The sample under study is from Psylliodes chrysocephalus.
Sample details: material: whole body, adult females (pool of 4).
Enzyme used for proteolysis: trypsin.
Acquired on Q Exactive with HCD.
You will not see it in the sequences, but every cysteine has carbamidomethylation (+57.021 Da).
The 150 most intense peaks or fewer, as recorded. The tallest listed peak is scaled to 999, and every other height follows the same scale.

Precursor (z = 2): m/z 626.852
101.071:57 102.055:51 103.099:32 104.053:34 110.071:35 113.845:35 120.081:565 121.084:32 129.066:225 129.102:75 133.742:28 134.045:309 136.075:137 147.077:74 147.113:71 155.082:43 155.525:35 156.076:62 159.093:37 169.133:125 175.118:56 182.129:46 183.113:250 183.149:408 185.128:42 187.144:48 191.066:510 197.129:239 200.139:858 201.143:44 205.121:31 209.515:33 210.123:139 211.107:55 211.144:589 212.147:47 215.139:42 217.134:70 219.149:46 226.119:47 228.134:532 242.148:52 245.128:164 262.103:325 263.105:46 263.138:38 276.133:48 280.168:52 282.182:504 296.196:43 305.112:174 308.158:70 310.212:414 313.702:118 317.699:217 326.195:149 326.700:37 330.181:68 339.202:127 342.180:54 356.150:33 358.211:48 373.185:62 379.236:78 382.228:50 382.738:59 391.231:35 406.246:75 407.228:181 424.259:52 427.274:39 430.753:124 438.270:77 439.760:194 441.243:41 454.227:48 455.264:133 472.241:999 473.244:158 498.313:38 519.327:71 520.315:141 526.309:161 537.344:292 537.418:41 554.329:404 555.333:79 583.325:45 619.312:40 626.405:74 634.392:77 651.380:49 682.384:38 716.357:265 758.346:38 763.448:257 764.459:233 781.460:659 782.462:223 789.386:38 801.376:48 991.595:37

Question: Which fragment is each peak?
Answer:
- 134.05: y1 +D
- 191.07: y2 +G
- 262.10: y3 +A
- 472.24: y5 +PL
- 619.31: y6 +F
- 716.36: y7 +P
- 228.13: b2 +QV
- 424.26: b4 +PV
- 537.34: b5 +L
- 634.39: b6 +P
- 781.46: b7 +F
- 991.60: b9 +PL
- 454.23: y5-H2O
- 210.12: b2-H2O
- 211.11: b2-NH3
- 308.16: b3-NH3
- 406.25: b4-H2O
- 407.23: b4-NH3
- 519.33: b5-H2O
- 520.32: b5-NH3
- 763.45: b7-H2O
- 101.07: a1
- 200.14: a2
- 129.07: AG internal
- 169.13: VP-CO internal
- 183.15: LP-CO internal
- 185.13: LA internal
- 197.13: VP internal
- 211.14: LP internal
- 217.13: PF-CO internal
- 242.15: LAG internal
- 245.13: PF internal
- 282.18: PLA internal
- 296.20: VPV internal
- 310.21: PVL internal
- 339.20: PLAG internal
- 342.18: PFP internal
- 358.21: LPF internal
- 455.26: LPFP internal
- 583.33: PFPLAG internal
- 120.08: imm(F)
- 121.08: imm(F) M+1
- 201.14: a2 M+1
- 212.15: LP internal M+1
- 263.11: y3 M+1
- 473.24: y5 M+1
- 782.46: b7 M+1

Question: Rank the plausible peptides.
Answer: QVPVLPFPLAGD, probability 0.99